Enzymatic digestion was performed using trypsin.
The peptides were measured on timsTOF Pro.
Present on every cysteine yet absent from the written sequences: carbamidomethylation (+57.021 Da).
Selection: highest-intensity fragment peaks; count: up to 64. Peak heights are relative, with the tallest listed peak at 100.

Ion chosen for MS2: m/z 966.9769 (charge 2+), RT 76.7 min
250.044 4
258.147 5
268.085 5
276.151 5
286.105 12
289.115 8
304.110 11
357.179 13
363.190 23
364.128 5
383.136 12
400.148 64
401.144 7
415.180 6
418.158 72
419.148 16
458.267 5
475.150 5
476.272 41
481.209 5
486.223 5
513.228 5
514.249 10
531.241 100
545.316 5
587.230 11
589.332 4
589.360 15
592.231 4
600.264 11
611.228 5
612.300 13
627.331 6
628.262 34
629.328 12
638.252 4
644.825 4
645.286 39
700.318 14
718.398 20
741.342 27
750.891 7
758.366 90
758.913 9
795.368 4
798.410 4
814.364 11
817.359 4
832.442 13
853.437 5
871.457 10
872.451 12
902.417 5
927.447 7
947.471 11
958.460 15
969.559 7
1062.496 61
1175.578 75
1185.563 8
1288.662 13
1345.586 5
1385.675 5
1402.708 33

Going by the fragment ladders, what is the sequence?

The precursor at m/z 966.9769 with charge 2+ has a neutral mass of 1931.939 Da.

y series, C-terminal residue first, counted from water plus a proton (19.018):
y? 363.190: +344.172 = an unassigned stretch
y? 476.272: +113.082 = L/I
y? 589.360: +113.088 = L/I
y? 718.398: +129.038 = E
y? 832.442: +114.044 = N
y? 947.471: +115.029 = D
y? 1062.496: +115.025 = D
y? 1175.578: +113.082 = L/I
y? 1288.662: +113.084 = L/I
y? 1402.708: +114.046 = N
The gap from the last y ion to the whole peptide (MH+) is 530.24, which corresponds to an unassigned stretch

Take a proton (1.007) as the start and read the b series from the N-terminus:
b? 304.110: +303.103 = an unassigned stretch
b? 418.158: +114.048 = N
b? 531.241: +113.083 = L/I
b? 645.286: +114.045 = N
b? 758.366: +113.080 = L/I
b? 871.457: +113.091 = L/I

These steps get as far as [303.103]NLNLLDDNELL[344.172], leaving the gaps open. Read L as L or I.

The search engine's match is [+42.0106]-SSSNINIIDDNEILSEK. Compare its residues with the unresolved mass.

The gap of 303.103 is [+42.0106]-SSS, calculated 303.107.
The gap of 344.172 is SEK, calculated 344.170.
The whole peptide comes to 1931.932 Da, against 1931.939 measured.

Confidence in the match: confident
Peak labels: y2-H2O 258.147, b3-H2O 286.105, internal SSN 289.115, b3 304.110, internal NEI 357.179, y3 363.190, b4-H2O 400.148, b4 418.158, y4-H2O 458.267, y4 476.272, b5-H2O 513.228, b5 531.241, y5 589.360, b6-NH3 628.262, b6 645.286, y6 718.398, b7-NH3 741.342, b7 758.366, y7 832.442, b8-H2O 853.437, b8 871.457, y8 947.471, parent-NH3++ 958.460, y9 1062.496, y10 1175.578, y11 1288.662, y12-NH3 1385.675, y12 1402.708